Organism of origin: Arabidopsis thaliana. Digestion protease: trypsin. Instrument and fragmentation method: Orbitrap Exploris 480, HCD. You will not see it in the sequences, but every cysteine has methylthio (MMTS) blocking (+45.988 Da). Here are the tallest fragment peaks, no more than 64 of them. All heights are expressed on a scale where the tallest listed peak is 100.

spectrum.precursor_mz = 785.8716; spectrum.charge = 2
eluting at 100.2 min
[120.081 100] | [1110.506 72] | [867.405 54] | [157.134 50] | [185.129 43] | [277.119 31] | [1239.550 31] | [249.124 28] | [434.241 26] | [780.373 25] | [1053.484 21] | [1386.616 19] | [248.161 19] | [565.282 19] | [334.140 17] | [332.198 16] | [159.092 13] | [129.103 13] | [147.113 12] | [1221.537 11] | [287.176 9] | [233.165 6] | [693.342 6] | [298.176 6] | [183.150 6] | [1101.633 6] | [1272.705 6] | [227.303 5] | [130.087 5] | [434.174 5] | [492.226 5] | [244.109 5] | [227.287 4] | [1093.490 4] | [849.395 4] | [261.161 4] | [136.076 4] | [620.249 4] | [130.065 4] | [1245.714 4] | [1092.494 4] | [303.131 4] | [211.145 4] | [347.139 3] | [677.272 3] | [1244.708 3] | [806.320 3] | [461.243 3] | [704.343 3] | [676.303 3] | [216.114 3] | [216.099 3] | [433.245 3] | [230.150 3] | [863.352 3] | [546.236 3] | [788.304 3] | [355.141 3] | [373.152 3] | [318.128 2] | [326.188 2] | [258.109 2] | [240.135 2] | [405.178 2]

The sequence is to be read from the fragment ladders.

In neutral form, the 2+ precursor at m/z 785.8716 has a mass of 1569.729 Da.

The y series is read from the C-terminus and starts from water plus a proton (19.018):
y1 147.113: +128.095 = K
y2 248.161: +101.048 = T
y3 434.241: +186.080 = W
y4 565.282: +131.041 = M
y5 693.342: +128.060 = Q
y6 780.373: +87.031 = S
y7 867.405: +87.032 = S
y8 1053.484: +186.079 = W
y9 1110.506: +57.022 = G
y10 1239.550: +129.044 = E
y11 1386.616: +147.066 = F
Gap between the last y ion and the whole peptide (MH+): 184.12 = a gap consistent with A + L/I

In the b series, reading runs from the N-terminus and begins at a proton (1.007):
b2 185.129: +184.122 = a gap consistent with A + L/I
b3 332.198: +147.069 = F
b4 461.243: +129.045 = E
b6 704.343: +243.100 = a gap consistent with D + Q, or E + N, or G + W

The steps fix [gap 184.122]FEGWSSQMWTK, where a mass stands for residues that they leave open.

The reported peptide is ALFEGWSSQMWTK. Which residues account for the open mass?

AL weighs 184.121, for the gap of 184.122.
Whole peptide: calculated 1569.729 Da, measured 1569.729.

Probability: 99%
Peaks accounted for:
120.081 → imm F
129.103 → y(1)-18
130.087 → y(1)-17
147.113 → y(1)
157.134 → a(2)
159.092 → imm W
185.129 → b(2)
216.099 → internal-SQ
216.114 → internal-GW-28
230.150 → y(2)-18
233.165 → internal-LF-28
244.109 → internal-GW
248.161 → y(2)
249.124 → internal-FE-28
261.161 → internal-LF
277.119 → internal-FE
303.131 → internal-SSQ
318.128 → internal-MW
332.198 → b(3)
334.140 → internal-FEG
347.139 → internal-SQM
355.141 → internal-EGW-18
373.152 → internal-EGW
433.245 → a(4)
434.174 → internal-SSQM
434.241 → y(3)
461.243 → b(4)
565.282 → y(4)
693.342 → y(5)
704.343 → b(6)
780.373 → y(6)
849.395 → y(7)-18
867.405 → y(7)
1053.484 → y(8)
1092.494 → y(9)-18
1093.490 → y(9)-18 13C
1110.506 → y(9)
1221.537 → y(10)-18
1239.550 → y(10)
1386.616 → y(11)